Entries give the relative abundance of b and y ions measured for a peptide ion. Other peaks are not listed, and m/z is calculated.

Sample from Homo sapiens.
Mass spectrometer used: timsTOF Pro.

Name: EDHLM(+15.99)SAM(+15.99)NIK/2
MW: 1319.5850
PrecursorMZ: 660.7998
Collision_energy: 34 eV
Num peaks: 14
260.197 49 y2
374.240 59 y3
382.136 34 b3
495.220 34 b4
592.312 23 y5
642.255 29 b5
679.344 100 y6
729.287 12 b6
800.324 9 b7
826.380 25 y7
939.464 61 y8
947.360 19 b8
1061.403 19 b9
1174.487 9 b10

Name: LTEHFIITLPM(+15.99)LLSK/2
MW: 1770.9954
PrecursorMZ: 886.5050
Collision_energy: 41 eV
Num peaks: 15
215.139 54 b2
234.145 58 y2
460.313 63 y4
481.241 84 b4
628.309 100 b5
704.401 58 y6
741.393 91 b6
817.485 42 y7
854.477 28 b7
918.533 31 y8
955.525 45 b8
1031.617 60 y9
1068.609 42 b9
1144.701 30 y10
1291.769 48 y11

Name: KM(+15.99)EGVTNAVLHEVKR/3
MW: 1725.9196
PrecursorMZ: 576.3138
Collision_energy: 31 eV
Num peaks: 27
331.663 52 b6^2+
334.696 62 y5^2+
391.238 49 y6^2+
402.282 49 y3
405.180 49 b3
424.203 43 b8^2+
462.202 56 b4
473.737 74 b9^2+
476.290 58 y8^2+
531.325 97 y4
533.312 49 y9^2+
583.836 67 y10^2+
633.370 20 y11^2+
661.881 44 y12^2+
662.318 53 b6
663.330 26 b12^2+
668.384 100 y5
726.402 69 y13^2+
776.361 70 b7
781.468 60 y6
799.920 66 y14^2+
847.398 57 b8
880.536 38 y7
946.466 29 b9
951.573 27 y8
1059.550 21 b10
1065.616 8 y9

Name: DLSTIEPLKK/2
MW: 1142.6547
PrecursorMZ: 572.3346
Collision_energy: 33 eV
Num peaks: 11
229.118 15 b2
275.208 32 y2
316.150 10 b3
388.292 11 y3
417.198 12 b4
485.345 100 y4
614.387 44 y5
727.471 46 y6
756.377 2 b7
828.519 12 y7
915.551 65 y8

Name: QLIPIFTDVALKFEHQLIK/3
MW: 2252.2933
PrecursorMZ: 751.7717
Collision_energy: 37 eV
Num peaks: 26
242.150 71 b2
260.197 62 y2
355.234 60 b3
373.281 9 y3
457.758 36 y7^2+
501.340 47 y4
521.806 100 y8^2+
578.348 47 y9^2+
613.866 60 y10^2+
638.398 26 y5
663.401 49 y11^2+
670.403 47 b12^2+
712.439 55 b6
767.441 69 y6
844.972 51 y14^2+
876.988 31 b15^2+
901.514 9 y15^2+
914.509 85 y7
928.514 9 b8
941.017 87 b16^2+
950.041 71 y16^2+
1006.583 31 y17^2+
1042.604 34 y8
1063.125 61 y18^2+
1155.688 26 y9
1226.726 19 y10

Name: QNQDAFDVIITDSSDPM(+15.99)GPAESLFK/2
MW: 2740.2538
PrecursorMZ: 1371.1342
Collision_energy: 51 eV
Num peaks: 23
294.181 85 y2
371.167 49 b3
486.194 93 b4
494.297 76 y4
557.231 77 b5
623.340 93 y5
694.377 66 y6
704.300 82 b6
819.327 100 b7
848.451 31 y8
918.395 37 b8
1031.479 59 b9
1092.539 62 y10
1144.563 59 b10
1207.566 34 y11
1245.611 49 b11
1294.598 32 y12
1360.638 42 b12
1381.630 34 y13
1447.670 37 b13
1496.657 58 y14
1534.702 44 b14
1597.705 32 y15

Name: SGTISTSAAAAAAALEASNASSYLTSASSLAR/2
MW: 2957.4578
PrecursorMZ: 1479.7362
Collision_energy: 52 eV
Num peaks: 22
246.156 53 y2
359.240 100 y3
446.272 73 y4
533.304 10 y5
547.272 46 b6
604.341 29 y6
634.304 66 b7
691.373 12 y7
776.378 58 b9
792.421 37 y8
847.416 50 b10
905.505 48 y9
918.453 45 b11
989.490 36 b12
1060.527 38 b13
1068.568 38 y10
1131.564 49 b14
1155.600 44 y11
1242.632 25 y12
1244.648 60 b15
1373.691 25 b16
1427.713 43 y14